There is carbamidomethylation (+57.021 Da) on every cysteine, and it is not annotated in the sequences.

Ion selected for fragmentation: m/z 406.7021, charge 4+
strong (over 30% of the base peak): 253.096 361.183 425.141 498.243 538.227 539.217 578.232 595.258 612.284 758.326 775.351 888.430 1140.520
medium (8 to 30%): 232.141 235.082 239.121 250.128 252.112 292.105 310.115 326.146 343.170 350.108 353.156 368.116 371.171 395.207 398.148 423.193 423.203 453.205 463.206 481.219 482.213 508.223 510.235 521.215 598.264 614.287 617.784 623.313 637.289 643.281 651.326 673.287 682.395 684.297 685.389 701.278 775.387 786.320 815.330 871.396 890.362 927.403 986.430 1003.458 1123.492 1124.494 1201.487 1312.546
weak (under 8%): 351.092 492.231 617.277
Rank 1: VVLGDHDIYNHEGR
Match probability: 0.99
PTMs: none
Formula: C70H106N22O23
Calculated mass: 1622.7801 Da
Intensity explained: 50%
Ion assignments:
y2+	232.141
y3+	361.183
y4+	498.243
y5+	612.284
y6+	775.351
y7+	888.430
y8+	1003.458
y9+	1140.520
y3-H2O+	343.170
y4-NH3+	481.219
y5-NH3+	595.258
y6-NH3+	758.326
y7-NH3+	871.396
y8-NH3+	986.430
y9-NH3+	1123.492
int. GDH	310.115
int. GDHD	425.141
y9-NH3+ 13C	1124.494

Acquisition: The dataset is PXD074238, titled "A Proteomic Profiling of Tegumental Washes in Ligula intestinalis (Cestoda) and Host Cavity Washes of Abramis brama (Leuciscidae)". Digested with trypsin. Data were collected on timsTOF Pro.